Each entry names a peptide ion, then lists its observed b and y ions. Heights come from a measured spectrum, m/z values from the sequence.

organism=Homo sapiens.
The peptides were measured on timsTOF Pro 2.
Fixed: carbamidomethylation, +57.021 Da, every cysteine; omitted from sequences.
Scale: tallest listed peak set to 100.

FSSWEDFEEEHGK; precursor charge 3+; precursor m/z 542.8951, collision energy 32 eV
• 341.193 ... 100 = y(3)+
• 470.236 ... 79 = y(4)+
• 560.233 ... 76 = y(9)++
• 599.278 ... 16 = y(5)+
• 653.273 ... 68 = y(10)++
• 728.321 ... 53 = y(6)+
• 740.305 ... 46 = y(12)++
• 875.389 ... 28 = y(7)+
• 990.416 ... 46 = y(8)+
• 1119.459 ... 46 = y(9)+
• 1305.538 ... 40 = y(10)+

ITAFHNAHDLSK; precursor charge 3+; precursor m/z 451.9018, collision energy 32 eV
• 234.145 ... 57 = y(2)+
• 347.229 ... 97 = y(3)+
• 461.230 ... 72 = y(8)++
• 462.256 ... 100 = y(4)+
• 534.765 ... 65 = y(9)++
• 570.283 ... 66 = y(10)++
• 599.315 ... 25 = y(5)+
• 670.352 ... 54 = y(6)+
• 755.383 ... 71 = b(7)+
• 784.395 ... 72 = y(7)+
• 921.454 ... 44 = y(8)+
• 1068.522 ... 65 = y(9)+

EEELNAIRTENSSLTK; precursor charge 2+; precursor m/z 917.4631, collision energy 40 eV
• 448.277 ... 67 = y(4)+
• 535.309 ... 66 = y(5)+
• 686.299 ... 100 = b(6)+
• 955.484 ... 28 = b(8)+
• 1333.707 ... 43 = y(12)+

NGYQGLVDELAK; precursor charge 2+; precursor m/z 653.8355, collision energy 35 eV
• 335.135 ... 100 = b(3)+
• 575.304 ... 43 = y(5)+
• 674.372 ... 46 = y(6)+
• 787.456 ... 65 = y(7)+
• 844.477 ... 50 = y(8)+
• 972.536 ... 54 = y(9)+
• 1135.599 ... 29 = y(10)+

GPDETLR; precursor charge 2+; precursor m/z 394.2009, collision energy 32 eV
• 270.108 ... 46 = b(3)+
• 288.203 ... 37 = y(2)+
• 389.251 ... 46 = y(3)+
• 518.293 ... 31 = y(4)+
• 633.320 ... 100 = y(5)+

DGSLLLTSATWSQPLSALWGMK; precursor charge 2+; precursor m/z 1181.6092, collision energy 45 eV
• 260.088 ... 61 = b(3)+
• 335.175 ... 100 = y(3)+
• 373.172 ... 36 = b(4)+
• 486.256 ... 60 = b(5)+
• 521.254 ... 44 = y(4)+
• 599.340 ... 56 = b(6)+
• 634.338 ... 41 = y(5)+
• 700.388 ... 28 = b(7)+
• 787.420 ... 40 = b(8)+
• 792.407 ... 15 = y(7)+
• 858.457 ... 29 = b(9)+
• 959.504 ... 44 = b(10)+
• 1002.544 ... 64 = y(9)+
• 1130.603 ... 54 = y(10)+
• 1145.584 ... 51 = b(11)+
• 1217.635 ... 15 = y(11)+
• 1232.616 ... 16 = b(12)+
• 1360.674 ... 41 = b(13)+
• 1403.714 ... 19 = y(12)+
• 1504.762 ... 29 = y(13)+

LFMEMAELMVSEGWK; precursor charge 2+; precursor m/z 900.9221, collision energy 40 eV
• 333.192 ... 48 = y(2)+
• 519.256 ... 76 = y(4)+
• 521.243 ... 95 = b(4)+
• 606.288 ... 48 = y(5)+
• 652.283 ... 78 = b(5)+
• 705.357 ... 86 = y(6)+
• 723.320 ... 100 = b(6)+
• 836.397 ... 87 = y(7)+
• 852.363 ... 28 = b(7)+
• 949.481 ... 10 = y(8)+
• 965.447 ... 43 = b(8)+
• 1078.524 ... 28 = y(9)+
• 1149.561 ... 39 = y(10)+
• 1280.601 ... 55 = y(11)+
• 1282.588 ... 32 = b(11)+
• 1409.644 ... 11 = y(12)+
• 1411.631 ... 67 = b(12)+

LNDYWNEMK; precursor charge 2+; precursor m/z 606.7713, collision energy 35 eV
• 407.196 ... 50 = y(3)+
• 521.239 ... 19 = y(4)+
• 707.318 ... 64 = y(5)+
• 870.381 ... 100 = y(6)+
• 935.389 ... 22 = b(7)+
• 985.408 ... 45 = y(7)+
• 1099.451 ... 83 = y(8)+